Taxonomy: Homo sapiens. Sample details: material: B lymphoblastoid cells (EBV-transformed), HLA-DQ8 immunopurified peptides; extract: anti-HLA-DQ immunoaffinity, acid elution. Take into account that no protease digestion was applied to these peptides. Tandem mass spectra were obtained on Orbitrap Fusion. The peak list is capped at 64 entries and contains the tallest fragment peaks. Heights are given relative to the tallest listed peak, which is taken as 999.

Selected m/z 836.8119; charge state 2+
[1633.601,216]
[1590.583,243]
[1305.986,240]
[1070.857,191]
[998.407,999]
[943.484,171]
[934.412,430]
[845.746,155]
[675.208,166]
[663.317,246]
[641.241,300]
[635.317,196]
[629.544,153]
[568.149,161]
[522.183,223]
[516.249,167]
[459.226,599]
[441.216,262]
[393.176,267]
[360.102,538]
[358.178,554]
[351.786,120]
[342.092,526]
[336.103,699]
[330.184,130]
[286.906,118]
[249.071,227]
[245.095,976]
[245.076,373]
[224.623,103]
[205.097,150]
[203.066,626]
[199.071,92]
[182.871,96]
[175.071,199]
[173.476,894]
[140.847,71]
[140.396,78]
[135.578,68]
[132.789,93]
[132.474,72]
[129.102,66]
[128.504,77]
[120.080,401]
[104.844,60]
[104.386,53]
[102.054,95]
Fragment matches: 102.054 -> a1, 120.080 -> Imm-F, 245.076 -> b2, 249.071 -> y2, 336.103 -> y3, 342.092 -> b3-H2O, 358.178 -> int(PM[+15.9949]I), 360.102 -> b3, 393.176 -> int(TGFS), 459.226 -> int(PM[+15.9949]IT), 516.249 -> int(PM[+15.9949]ITG), 522.183 -> y5-H2O, 641.241 -> y6, 663.317 -> int(PM[+15.9949]ITGF), 675.208 -> b6, 934.412 -> y9-CH4SO, 998.407 -> y9
Peptide call: EDDEDAPM[+15.9949]ITGFSDD
ID confidence: 90%
Alternative assignments: none found
Mods: oxidation on M8 | Precursor error: -0.1 ppm | Bonds covered: 6 of 14 | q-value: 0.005 | Protein: Sortilin-related receptor (SORL1, Q92673) | Position in protein: 2194-2208 | Taxon: Homo sapiens | Observed mass: 1671.609 Da